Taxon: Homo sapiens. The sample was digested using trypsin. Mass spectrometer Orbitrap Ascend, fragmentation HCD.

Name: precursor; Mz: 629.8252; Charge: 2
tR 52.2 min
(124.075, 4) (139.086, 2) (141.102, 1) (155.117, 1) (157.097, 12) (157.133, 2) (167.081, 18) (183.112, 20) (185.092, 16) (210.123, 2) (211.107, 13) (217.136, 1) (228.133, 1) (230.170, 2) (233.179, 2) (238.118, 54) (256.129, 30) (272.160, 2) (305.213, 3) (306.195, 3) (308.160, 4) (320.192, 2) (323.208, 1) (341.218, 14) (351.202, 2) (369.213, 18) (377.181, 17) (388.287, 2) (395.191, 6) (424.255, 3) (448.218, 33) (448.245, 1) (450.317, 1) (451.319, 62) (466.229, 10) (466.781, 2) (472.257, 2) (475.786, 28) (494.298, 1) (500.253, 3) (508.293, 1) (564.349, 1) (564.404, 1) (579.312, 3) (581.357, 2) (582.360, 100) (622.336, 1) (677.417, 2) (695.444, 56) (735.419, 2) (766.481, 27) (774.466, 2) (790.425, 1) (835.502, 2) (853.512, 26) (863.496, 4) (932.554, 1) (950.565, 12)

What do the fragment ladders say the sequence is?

The precursor ion at m/z 629.8252 carries charge 2+, so its neutral mass is 1257.636 Da.

From the C-terminus, the y series, with water plus one proton (19.018) as its origin:
y1 451.319: +432.301 = K(+304.21)
y2 582.360: +131.041 = M
y3 695.444: +113.084 = L/I
y4 766.481: +71.037 = A
y5 853.512: +87.031 = S
y6 950.565: +97.053 = P
From the end of the y ladder to the whole peptide (MH+): 308.08 = a gap, not read here

That gives {308.08}PSALMK[+304.2071]; these steps do not settle the rest. Mass does not tell L from I, so L stands for either.

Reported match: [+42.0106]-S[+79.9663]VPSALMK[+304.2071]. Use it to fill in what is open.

308.08 = [+42.0106]-S[+79.9663]V (calculated 308.077)
Total: 1257.636 Da calculated, 1257.636 Da from the precursor.

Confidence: confident, 99%
Explained peaks:
- 157.097: internal-PS-CO
- 167.081: internal-PS-H2O
- 185.092: internal-PS
- 211.107: b2-H3PO4
- 238.118: internal-PSA-H2O
- 256.129: internal-PSA
- 272.160: internal-SAL
- 305.213: intact tag
- 308.160: b3-H3PO4
- 369.213: internal-PSAL
- 395.191: b4-H3PO4
- 451.319: y1
- 466.229: b5-H3PO4
- 466.781: y6-H2O^2
- 475.786: y6^2
- 500.253: internal-PSALM
- 564.349: y2-H2O
- 579.312: b6-H3PO4
- 582.360: y2
- 695.444: y3
- 766.481: y4
- 835.502: y5-H2O
- 853.512: y5
- 932.554: y6-H2O
- 950.565: y6